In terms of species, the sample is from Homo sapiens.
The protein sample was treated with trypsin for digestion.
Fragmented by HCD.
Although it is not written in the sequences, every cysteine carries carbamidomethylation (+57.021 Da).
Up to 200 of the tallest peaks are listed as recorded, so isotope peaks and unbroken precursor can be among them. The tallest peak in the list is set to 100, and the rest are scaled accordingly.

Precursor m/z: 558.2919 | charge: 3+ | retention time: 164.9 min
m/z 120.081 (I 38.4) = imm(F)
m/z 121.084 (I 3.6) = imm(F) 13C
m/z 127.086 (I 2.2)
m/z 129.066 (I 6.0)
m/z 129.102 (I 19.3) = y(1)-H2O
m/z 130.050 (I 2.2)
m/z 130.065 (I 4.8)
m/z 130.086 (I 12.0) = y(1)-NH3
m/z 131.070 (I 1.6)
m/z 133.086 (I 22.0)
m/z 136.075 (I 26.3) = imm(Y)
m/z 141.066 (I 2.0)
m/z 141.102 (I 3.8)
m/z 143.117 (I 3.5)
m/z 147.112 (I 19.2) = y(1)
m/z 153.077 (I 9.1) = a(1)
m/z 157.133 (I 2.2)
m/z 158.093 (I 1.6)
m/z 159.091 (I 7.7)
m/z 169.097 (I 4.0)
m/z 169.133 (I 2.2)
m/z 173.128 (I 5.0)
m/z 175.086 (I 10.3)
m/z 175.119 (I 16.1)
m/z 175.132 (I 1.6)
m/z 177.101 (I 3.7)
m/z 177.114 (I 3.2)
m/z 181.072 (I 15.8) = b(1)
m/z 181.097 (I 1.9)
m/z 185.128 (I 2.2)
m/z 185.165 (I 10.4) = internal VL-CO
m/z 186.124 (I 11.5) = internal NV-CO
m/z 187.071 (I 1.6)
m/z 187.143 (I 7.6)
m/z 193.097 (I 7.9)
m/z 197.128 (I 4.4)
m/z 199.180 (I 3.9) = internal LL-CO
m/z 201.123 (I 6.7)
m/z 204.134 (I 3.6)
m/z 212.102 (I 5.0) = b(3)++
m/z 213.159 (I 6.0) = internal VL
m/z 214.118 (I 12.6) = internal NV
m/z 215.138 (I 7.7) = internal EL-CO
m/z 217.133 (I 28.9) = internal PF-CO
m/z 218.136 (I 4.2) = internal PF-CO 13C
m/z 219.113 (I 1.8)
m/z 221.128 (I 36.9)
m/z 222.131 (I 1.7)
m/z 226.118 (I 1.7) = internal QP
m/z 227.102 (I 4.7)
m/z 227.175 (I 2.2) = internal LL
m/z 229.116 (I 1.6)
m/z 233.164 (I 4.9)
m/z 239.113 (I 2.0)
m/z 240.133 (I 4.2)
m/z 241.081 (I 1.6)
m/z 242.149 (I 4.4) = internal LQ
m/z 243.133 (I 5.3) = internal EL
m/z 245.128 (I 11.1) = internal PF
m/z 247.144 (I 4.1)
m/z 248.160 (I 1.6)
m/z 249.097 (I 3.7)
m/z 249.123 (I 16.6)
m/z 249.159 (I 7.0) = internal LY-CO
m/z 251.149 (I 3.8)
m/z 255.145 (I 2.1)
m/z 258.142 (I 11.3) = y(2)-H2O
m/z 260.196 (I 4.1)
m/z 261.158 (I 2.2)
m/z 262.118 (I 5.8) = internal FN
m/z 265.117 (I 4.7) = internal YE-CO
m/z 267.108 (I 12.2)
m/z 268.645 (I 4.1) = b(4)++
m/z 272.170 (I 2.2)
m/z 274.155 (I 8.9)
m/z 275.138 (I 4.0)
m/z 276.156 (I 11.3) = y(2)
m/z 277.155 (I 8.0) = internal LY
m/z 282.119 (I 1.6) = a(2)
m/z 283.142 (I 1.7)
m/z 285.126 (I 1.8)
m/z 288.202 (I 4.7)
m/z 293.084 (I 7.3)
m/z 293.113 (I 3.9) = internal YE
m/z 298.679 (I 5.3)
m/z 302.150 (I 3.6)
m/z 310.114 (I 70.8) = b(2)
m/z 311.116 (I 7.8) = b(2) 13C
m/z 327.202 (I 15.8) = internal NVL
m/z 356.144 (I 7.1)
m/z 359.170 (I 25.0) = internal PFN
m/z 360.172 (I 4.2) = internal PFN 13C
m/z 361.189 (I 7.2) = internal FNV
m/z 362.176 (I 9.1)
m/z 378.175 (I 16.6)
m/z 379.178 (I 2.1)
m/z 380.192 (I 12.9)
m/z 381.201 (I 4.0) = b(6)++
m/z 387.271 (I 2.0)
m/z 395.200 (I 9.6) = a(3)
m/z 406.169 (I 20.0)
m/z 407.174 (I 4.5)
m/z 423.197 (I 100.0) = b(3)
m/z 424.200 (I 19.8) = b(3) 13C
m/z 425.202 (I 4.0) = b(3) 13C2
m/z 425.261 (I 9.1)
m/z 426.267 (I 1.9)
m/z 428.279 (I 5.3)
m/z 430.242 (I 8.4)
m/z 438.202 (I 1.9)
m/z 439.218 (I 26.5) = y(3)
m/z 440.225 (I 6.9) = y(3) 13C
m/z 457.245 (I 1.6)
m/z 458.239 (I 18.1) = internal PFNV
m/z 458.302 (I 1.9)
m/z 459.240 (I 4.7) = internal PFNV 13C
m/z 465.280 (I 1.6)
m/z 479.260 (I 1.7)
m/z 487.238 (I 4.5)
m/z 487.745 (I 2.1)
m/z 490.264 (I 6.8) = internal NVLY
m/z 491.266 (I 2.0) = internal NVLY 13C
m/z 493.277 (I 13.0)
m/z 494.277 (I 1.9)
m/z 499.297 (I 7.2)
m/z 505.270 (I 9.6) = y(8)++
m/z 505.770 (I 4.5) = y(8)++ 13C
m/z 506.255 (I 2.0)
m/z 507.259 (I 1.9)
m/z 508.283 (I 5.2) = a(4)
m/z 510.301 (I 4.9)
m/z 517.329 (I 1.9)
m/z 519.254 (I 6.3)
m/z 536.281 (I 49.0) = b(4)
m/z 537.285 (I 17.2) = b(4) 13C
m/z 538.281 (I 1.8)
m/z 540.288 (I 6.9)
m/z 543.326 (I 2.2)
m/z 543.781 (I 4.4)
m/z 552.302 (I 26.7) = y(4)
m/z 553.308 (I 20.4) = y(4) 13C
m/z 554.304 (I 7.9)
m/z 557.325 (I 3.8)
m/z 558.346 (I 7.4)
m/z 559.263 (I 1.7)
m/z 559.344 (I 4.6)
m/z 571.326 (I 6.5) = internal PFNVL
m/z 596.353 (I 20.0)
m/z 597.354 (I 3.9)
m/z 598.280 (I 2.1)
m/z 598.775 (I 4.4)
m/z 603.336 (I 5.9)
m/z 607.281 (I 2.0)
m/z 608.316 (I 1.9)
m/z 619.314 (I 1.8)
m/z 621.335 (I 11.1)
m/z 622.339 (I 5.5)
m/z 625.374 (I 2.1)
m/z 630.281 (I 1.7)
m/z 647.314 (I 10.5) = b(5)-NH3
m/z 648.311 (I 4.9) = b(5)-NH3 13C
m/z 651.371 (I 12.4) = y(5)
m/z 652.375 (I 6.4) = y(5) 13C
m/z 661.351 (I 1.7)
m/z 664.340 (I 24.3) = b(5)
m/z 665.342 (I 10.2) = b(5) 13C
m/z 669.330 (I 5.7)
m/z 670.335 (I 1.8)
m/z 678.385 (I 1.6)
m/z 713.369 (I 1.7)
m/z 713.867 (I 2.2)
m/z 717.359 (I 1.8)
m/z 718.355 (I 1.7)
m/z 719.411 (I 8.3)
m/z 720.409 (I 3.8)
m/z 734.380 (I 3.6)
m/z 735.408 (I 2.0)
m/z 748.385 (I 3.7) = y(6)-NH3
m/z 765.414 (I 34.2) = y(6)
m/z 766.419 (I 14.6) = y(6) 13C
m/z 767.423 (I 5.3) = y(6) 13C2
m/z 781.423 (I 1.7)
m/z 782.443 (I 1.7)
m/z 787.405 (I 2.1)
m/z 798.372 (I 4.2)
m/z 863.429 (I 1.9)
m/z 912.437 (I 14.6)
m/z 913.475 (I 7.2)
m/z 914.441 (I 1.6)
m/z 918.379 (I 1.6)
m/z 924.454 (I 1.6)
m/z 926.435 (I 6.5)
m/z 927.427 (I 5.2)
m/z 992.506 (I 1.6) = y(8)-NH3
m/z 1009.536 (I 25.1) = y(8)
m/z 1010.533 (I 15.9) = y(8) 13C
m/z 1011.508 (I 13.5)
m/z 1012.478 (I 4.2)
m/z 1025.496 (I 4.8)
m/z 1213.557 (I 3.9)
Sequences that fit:
* (carb)-HELLQPFNVLYEK | 0.99
PTMs: carbamylation on the N-terminus; Molecular formula: C78H117N19O22; Calculated mass: 1671.8621 Da; Mass error: -4.9 ppm; Explained intensity: 59%; Cleavages seen: 12 of 12; Organism: Homo sapiens; Measured neutral mass: 1671.854 Da; Order taken from the database: none